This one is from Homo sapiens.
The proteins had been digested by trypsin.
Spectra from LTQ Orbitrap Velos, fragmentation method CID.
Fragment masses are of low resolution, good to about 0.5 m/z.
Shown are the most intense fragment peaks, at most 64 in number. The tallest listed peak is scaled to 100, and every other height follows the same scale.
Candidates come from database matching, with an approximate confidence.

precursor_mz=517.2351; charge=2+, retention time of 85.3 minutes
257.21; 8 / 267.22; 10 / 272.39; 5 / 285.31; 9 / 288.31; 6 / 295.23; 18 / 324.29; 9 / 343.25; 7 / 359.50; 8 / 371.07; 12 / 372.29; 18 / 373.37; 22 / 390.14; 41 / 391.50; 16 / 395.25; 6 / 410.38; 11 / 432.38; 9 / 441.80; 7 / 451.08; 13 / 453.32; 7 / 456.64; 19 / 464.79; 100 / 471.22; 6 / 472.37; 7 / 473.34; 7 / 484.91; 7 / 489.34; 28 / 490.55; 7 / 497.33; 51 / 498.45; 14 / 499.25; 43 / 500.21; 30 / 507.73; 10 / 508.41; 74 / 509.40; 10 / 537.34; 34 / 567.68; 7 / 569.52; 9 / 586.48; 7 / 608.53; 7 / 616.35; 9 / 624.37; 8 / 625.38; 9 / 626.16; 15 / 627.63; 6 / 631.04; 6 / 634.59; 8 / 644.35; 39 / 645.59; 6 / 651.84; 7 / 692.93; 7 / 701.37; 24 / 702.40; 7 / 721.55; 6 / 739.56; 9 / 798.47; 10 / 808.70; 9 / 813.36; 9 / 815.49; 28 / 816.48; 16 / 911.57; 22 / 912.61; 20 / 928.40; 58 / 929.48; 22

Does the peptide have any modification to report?
No.

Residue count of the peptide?
Residues: 9.

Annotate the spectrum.
  390.14 y4
  537.34 y5
  624.37 y6
  295.23 b2
  410.38 b3
  497.33 b4
  644.35 b5
  701.37 b6
  815.49 b7
  928.40 b8
  372.29 y4-H2O
  798.47 b7-NH3
  267.22 a2
  616.35 a5
  508.41 prec-H2O 2+
  498.45 b4 iso1
  702.40 b6 iso1
  816.48 b7 iso1
  929.48 b8 iso1

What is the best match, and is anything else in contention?
FFDSFGNLS - very strong